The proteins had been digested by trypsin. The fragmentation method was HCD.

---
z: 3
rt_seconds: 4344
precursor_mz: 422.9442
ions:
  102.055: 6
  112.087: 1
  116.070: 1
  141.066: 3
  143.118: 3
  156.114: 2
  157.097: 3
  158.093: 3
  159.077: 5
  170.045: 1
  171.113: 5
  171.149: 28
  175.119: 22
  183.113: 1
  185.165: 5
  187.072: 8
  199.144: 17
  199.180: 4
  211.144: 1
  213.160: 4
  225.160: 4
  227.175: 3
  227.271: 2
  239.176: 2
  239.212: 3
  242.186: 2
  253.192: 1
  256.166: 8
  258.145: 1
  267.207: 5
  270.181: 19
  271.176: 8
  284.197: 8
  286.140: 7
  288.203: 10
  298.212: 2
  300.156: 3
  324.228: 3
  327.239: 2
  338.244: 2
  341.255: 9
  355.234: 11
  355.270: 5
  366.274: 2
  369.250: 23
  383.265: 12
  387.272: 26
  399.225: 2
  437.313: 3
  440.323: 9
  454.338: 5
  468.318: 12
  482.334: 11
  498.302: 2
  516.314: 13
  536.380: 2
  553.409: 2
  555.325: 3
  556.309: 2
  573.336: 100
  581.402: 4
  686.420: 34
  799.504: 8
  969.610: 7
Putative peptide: VVVGLLLGEVIR [99%]
Elemental formula: C59H107N15O15 | Calculated monoisotopic mass: 1265.8071 Da | Precursor error: +2.9 ppm | Backbone bonds with an ion: 10 of 11 | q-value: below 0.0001 | Observed mass: 1265.811 Da | Order not shown by the fragments: none
Explained peaks: 102.06 imm E, 112.09 imm R-NH3, 143.12 GL-CO internal, 157.10 VG internal, 158.09 y1-NH3+, 159.08 GE-CO internal, 171.11 GL internal, 171.15 a2+, 175.12 y1+, 185.17 VI-CO internal, 187.07 GE internal, 199.14 b2+, 199.18 LL-CO internal, 213.16 VI internal, 227.18 LL internal, 256.17 VVG internal, 270.18 VGL internal, 271.18 y2-NH3+, 284.20 GLL internal, 286.14 GEV internal, 288.20 y2+, 298.21 b3+, 300.16 LGE internal, 327.24 a4+, 355.23 b4+, 369.25 VVGL internal, 383.27 VGLL internal, 387.27 y3+, 399.23 LGEV internal, 440.32 a5+, 468.32 b5+, 498.30 y4-H2O+, 516.31 y4+, 553.41 a6+, 555.33 y5-H2O+, 556.31 y5-NH3+, 573.34 y5+, 581.40 b6+, 686.42 y6+, 799.50 y7+, 969.61 y9+